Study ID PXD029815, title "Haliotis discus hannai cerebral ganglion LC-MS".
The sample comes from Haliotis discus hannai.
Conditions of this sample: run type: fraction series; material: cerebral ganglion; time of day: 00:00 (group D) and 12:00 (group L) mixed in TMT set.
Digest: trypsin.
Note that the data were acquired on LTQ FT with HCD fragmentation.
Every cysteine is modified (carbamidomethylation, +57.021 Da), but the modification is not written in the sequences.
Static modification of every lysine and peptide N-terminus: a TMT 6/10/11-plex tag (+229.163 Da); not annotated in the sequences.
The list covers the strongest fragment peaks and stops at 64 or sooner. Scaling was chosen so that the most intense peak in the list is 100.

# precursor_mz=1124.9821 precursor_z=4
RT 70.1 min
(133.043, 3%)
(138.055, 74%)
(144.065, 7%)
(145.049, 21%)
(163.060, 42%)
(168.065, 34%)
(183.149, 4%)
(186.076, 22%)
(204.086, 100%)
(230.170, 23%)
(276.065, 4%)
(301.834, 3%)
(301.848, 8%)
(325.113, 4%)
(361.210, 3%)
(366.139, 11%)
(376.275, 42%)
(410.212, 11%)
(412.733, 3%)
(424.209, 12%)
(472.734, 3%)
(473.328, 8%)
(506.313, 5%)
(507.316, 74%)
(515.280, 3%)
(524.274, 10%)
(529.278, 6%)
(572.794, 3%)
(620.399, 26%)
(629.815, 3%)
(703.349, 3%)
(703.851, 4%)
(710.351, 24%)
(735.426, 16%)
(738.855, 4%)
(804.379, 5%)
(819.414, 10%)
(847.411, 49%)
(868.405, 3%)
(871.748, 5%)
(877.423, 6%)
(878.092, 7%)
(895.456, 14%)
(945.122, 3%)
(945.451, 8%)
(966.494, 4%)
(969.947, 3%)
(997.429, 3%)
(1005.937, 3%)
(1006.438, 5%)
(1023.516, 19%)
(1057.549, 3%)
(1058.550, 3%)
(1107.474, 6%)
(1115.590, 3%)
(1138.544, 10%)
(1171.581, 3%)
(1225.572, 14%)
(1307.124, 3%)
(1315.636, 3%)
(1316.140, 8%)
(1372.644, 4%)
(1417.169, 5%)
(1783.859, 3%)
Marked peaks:
376.275,y1+
507.316,y2+
620.399,y3+
735.426,y4+
895.456,y5+
966.494,y6+
1023.516,y7+
1138.544,y8+
1225.572,y9+
1372.644,y10+
1783.859,y14+
361.210,b1+
524.274,b2+
710.351,b3+
847.411,b4+
424.209,b4++
472.734,b5++
1057.549,b6+
529.278,b6++
572.794,b7++
629.815,b8++
703.349,b9++
804.379,b11++
868.405,b13++
1005.937,b15++
997.429,b15-NH3++
819.414,a4+
138.055,ox HexNAc fragment
144.065,ox HexNAc fragment
168.065,ox HexNAc-2H2O
186.076,ox HexNAc-H2O
204.086,ox HexNAc
366.139,ox HexHexNAc
877.423,Y0+++
945.122,Y1+++
1315.636,Y0++
1417.169,Y1++
276.065,internal-CD
133.043,imm. C(cam)
230.170,whole tag
703.851,b9++ iso1
945.451,Y1+++ iso1
1006.438,b15++ iso1
1058.550,b6+ iso1
1316.140,Y0++ iso1
Rank 1: MYWHPLSN[Glycan:HexNAc2Hex9]FSDGACDIMK isolated at M+2
Conf.: probable
Not ruled out: none close
Molecular formula: C182[13C]8H294N28[15N]2O87S3
Monoisotopic mass: 4493.8875 Da
Share of listed intensity explained: 83%
Protein match: Metalloprotease (A0A0E3IRT4)
Neutral mass: 4495.899 Da (M+2 peak)
Residues the ladder does not order: none